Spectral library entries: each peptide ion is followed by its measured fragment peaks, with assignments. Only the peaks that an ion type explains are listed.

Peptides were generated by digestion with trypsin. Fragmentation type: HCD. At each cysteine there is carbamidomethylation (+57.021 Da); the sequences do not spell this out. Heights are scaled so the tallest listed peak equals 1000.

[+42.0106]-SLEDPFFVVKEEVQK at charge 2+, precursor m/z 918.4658
```
(120.081 : 816) "immonium F"
(129.102 : 980) "y1-H2O"
(130.086 : 255) "y1-NH3"
(147.112 : 408) "y1"
(225.122 : 475) "b2-H2O"
(243.133 : 481) "b2"
(358.160 : 418) "int LED"
(675.376 : 1000) "y11^2+"
(760.424 : 391) "y6"
(859.480 : 333) "y7"
(958.548 : 350) "y8"
(1105.608 : 281) "y9"
(1349.736 : 624) "y11"
(1464.748 : 261) "y12"
```
Certainty: probable, 90%

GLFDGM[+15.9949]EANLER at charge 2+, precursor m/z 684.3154
```
(120.081 : 1000) "immonium F"
(143.118 : 423) "a2"
(171.113 : 211) "b2"
(175.119 : 468) "y1"
(531.289 : 158) "y4"
(602.325 : 247) "y5"
(731.371 : 297) "y6"
(871.429 : 311) "y8-CH4SO"
(935.423 : 290) "y8"
(986.461 : 332) "y9-CH4SO"
(1050.445 : 364) "y9"
```
Certainty: secure, 99%

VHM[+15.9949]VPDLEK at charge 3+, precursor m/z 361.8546
```
(129.102 : 1000) "y1-H2O"
(130.087 : 275) "y1-NH3"
(147.113 : 482) "y1"
(237.135 : 139) "b2"
(258.145 : 120) "y2-H2O"
(276.156 : 66) "y2"
(301.163 : 92) "y5^2+"
(320.173 : 94) "b3-CH4SO"
(326.173 : 65) "int PDL"
(384.170 : 305) "b3"
(389.241 : 83) "y3"
(483.237 : 150) "b4"
(504.265 : 149) "y4"
(601.321 : 141) "y5"
```
Certainty: secure, 99%

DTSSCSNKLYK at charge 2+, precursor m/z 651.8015
```
(129.102 : 1000) "y1-H2O"
(130.086 : 332) "y1-NH3"
(133.043 : 193) "immonium C(cam)"
(136.075 : 290) "immonium Y"
(147.113 : 708) "y1"
(189.087 : 555) "a2"
(199.072 : 329) "b2-H2O"
(217.081 : 362) "b2"
(286.103 : 298) "b3-H2O"
(310.176 : 390) "y2"
(423.260 : 157) "y3"
(500.249 : 222) "y8^2+"
(543.765 : 598) "y9^2+"
(594.288 : 315) "y10^2+"
(752.427 : 289) "y6"
(912.454 : 416) "y7"
(975.416 : 127) "b9-H2O"
(999.498 : 384) "y8"
(1086.522 : 551) "y9"
(1156.489 : 147) "b10"
```
Certainty: secure, 99%